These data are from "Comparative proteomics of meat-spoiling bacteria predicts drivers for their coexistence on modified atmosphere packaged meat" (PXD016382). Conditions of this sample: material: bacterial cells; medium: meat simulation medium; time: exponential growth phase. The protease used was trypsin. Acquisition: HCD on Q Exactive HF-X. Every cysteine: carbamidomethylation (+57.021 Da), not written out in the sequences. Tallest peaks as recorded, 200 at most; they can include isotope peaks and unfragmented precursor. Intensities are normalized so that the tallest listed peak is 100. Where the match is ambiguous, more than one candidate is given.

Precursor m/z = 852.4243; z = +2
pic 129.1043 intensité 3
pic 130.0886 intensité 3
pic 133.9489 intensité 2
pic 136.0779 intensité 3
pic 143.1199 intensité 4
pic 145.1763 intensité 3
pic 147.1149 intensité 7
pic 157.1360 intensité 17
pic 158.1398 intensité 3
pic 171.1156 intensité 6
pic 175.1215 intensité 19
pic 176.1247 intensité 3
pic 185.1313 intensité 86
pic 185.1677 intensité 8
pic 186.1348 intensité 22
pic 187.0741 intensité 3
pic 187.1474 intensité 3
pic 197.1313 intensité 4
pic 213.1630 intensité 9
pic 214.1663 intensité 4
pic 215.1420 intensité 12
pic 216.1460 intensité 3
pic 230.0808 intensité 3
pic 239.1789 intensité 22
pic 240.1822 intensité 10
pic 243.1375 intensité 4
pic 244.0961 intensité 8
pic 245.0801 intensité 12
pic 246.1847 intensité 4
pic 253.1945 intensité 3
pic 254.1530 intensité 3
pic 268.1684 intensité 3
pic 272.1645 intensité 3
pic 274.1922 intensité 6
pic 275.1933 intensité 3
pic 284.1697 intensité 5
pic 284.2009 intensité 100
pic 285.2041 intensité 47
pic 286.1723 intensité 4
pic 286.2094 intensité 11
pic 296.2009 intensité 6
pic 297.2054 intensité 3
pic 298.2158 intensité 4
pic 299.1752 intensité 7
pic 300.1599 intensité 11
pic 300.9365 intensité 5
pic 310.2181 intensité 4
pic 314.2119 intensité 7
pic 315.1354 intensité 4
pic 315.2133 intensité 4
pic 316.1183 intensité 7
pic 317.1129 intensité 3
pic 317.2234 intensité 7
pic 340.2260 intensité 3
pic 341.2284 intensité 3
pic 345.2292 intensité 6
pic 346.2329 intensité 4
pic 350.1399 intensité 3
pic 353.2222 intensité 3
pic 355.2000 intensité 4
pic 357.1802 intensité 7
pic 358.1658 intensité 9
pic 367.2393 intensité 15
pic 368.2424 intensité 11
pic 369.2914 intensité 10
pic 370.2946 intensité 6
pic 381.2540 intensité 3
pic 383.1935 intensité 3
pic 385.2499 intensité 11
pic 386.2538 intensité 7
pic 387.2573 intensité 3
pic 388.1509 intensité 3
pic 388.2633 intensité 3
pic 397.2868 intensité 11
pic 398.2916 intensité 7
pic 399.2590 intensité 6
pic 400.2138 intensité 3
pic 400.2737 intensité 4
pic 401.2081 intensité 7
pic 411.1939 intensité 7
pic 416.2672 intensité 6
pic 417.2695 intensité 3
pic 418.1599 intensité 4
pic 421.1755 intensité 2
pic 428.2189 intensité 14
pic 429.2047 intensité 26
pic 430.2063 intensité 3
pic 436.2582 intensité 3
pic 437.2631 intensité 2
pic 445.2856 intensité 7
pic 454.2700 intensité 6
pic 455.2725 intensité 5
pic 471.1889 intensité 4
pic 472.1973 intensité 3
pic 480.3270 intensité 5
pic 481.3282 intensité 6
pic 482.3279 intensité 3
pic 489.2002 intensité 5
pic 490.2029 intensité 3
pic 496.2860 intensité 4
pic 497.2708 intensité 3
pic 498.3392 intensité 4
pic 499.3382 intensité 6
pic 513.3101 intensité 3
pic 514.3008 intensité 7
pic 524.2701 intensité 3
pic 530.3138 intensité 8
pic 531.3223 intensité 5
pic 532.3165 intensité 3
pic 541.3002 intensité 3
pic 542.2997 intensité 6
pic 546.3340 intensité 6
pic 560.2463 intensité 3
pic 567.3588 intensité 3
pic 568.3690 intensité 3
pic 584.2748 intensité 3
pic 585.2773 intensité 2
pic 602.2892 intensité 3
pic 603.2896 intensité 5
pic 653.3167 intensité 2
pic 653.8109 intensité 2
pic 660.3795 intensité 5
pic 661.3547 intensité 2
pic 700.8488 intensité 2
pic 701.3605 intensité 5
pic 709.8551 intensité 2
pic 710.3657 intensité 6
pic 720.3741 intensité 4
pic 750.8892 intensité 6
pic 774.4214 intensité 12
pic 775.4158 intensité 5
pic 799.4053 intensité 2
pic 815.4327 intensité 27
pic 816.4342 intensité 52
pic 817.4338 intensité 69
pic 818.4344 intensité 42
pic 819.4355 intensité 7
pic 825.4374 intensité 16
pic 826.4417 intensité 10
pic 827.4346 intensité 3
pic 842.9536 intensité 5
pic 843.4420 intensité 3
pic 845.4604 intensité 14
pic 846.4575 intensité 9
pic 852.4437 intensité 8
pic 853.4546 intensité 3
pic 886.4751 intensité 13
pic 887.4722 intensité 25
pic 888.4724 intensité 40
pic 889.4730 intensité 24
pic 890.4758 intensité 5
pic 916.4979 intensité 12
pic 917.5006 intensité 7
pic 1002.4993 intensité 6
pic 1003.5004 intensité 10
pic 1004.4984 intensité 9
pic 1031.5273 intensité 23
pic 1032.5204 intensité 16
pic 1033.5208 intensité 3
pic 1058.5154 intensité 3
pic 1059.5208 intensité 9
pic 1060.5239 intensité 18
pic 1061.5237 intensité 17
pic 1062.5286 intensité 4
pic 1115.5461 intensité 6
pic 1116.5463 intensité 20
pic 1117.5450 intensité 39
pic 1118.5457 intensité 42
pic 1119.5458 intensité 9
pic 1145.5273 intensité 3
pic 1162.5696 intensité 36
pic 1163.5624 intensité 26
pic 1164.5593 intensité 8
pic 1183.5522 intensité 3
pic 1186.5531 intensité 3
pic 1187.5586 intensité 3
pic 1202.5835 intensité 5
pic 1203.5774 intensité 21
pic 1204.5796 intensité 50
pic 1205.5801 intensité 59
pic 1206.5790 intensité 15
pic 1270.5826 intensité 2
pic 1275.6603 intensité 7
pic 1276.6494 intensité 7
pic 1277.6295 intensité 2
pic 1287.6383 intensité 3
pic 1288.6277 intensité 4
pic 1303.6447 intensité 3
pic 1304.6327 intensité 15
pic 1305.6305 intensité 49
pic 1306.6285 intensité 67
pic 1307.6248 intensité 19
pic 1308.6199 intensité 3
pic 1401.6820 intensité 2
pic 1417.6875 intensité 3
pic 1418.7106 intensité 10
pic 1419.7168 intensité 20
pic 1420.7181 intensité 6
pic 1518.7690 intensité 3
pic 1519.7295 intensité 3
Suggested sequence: LAN(+0.98)EIMDAANNTGAAVK
Conf.: confident
PTMs: deamidation on N3
Molecular formula: C70H118N20O27S
Backbone bonds with an ion: 14 of 16
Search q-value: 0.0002
Measured neutral mass: 1702.834 Da
Residues whose order the peaks leave open: L1-A2, G13-A14
Annotated peaks: 129.10 = y1-H2O, 130.09 = y1-NH3, 147.11 = y1, 157.14 = a2, 158.14 = a2 isotope, 185.13 = b2, 186.13 = b2 isotope, 246.18 = y2, 272.16 = a3, 300.16 = b3, 317.22 = y3, 401.21 = a4, 411.19 = b4-H2O, 429.20 = b4, 430.21 = b4 isotope, 445.29 = y5, 546.33 = y6, 660.38 = y7, 774.42 = y8, 845.46 = y9, 846.46 = y9 isotope, 916.50 = y10, 917.50 = y10 isotope, 1031.53 = y11, 1162.57 = y12, 1275.66 = y13, 1519.73 = y15